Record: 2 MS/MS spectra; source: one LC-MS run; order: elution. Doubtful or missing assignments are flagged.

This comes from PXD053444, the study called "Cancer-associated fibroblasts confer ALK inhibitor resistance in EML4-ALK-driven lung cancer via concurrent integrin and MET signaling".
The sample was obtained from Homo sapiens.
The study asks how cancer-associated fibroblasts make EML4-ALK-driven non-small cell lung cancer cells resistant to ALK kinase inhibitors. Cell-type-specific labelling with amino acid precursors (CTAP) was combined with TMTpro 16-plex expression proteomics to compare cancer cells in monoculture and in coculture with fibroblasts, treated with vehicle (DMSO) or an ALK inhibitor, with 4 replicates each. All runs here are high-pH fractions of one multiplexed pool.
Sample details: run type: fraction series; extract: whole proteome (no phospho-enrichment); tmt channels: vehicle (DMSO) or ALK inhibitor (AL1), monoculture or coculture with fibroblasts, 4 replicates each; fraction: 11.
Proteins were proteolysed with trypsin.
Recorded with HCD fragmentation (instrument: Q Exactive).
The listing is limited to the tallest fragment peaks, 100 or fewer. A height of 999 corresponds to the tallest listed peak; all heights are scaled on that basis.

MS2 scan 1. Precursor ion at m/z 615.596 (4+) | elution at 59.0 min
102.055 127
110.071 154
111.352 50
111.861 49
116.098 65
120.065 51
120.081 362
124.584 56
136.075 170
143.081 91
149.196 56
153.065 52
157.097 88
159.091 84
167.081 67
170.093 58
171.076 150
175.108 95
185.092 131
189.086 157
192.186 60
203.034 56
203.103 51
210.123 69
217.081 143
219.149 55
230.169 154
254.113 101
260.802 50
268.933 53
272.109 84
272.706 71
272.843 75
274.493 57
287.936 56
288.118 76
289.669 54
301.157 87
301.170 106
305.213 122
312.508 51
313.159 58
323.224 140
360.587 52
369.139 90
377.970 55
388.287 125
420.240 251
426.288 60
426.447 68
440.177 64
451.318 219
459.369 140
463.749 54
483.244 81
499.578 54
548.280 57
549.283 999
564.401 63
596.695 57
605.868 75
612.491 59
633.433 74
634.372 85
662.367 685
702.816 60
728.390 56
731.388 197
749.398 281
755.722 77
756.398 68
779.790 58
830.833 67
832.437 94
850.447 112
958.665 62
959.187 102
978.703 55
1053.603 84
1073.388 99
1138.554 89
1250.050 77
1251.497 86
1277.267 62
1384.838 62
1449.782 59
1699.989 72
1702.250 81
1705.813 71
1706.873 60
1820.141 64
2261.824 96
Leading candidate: [+304.2071]-DEISTTDAIFVQRDLK[+304.2071] (confidence 0.90)
Fragment annotation: y1 = 451.32, y2 = 564.40, b1 = 420.24, b2 = 549.28, b3 = 662.37, b4 = 749.40, b5 = 850.45, b4-H2O = 731.39, b5-H2O = 832.44, a3 = 634.37, TDA internal = 288.12, imm E = 102.06, imm F = 120.08, cleaved tag = 305.21

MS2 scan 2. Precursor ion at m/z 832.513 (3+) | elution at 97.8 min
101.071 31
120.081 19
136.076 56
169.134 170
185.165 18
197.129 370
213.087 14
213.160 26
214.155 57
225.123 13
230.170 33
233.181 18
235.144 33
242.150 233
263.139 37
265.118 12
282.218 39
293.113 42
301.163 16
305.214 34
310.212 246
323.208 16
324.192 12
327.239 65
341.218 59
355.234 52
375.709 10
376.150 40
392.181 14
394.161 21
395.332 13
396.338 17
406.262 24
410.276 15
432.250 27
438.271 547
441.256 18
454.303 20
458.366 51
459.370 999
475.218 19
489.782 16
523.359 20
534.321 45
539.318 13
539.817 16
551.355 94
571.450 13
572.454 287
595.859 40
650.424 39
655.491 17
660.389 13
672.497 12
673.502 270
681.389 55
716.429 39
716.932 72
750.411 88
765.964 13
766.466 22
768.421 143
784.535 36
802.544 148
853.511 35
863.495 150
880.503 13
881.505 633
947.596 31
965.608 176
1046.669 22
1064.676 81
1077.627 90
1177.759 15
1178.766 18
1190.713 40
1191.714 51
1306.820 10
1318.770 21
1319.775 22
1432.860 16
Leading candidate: none found